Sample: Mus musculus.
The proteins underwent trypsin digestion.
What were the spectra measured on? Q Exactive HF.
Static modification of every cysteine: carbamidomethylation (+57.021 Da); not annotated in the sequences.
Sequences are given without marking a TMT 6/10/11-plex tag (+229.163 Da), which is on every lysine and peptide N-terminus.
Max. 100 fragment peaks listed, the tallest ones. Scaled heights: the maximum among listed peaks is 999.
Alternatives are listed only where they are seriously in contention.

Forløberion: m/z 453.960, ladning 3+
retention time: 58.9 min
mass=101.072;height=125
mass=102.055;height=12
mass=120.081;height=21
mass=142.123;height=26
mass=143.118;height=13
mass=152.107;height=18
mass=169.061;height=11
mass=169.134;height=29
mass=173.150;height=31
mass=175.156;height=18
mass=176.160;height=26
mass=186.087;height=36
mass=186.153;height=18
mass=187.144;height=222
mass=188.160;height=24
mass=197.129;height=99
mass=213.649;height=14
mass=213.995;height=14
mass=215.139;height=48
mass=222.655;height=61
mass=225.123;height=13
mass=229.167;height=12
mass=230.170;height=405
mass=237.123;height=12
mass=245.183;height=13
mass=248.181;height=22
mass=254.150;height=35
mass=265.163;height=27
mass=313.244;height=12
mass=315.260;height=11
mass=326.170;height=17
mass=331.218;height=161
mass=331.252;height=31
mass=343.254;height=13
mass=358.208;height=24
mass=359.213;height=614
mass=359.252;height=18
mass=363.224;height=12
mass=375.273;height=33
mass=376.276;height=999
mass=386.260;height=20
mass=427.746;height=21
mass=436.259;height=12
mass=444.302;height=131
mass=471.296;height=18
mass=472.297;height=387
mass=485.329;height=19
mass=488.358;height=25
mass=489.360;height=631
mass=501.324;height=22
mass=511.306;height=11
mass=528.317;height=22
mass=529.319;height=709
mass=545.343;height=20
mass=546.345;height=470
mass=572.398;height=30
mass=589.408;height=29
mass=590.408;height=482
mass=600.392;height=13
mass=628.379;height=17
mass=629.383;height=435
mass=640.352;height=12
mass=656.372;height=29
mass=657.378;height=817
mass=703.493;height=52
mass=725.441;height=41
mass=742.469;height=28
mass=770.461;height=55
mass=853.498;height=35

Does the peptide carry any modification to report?
No, none.

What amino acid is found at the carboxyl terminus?
The residue is lysine (K).

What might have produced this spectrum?
  EIGQITLK [0.99]

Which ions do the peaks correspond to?
- 376.276: y(1)
- 489.360: y(2)
- 245.183: y(2) 2+
- 590.408: y(3)
- 703.493: y(4)
- 359.213: b(1)
- 472.297: b(2)
- 529.319: b(3)
- 657.378: b(4)
- 770.461: b(5)
- 359.252: y(1)-NH3
- 572.398: y(3)-H2O
- 511.306: b(3)-H2O
- 640.352: b(4)-NH3
- 853.498: b(6)-H2O
- 331.218: a(1)
- 444.302: a(2)
- 629.383: a(4)
- 742.469: a(5)
- 186.087: int GQ
- 187.144: int IT-CO
- 197.129: int IT-H2O
- 215.139: int IT
- 101.072: Imm-Q
- 102.055: Imm-E
- 230.170: whole tag

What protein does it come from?
SH3 and cysteine-rich domain-containing protein 3 (Stac3, Q8BZ71), residues 318 to 325.

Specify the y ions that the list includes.
y1, y2, y3 and y4.

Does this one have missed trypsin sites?
It has none.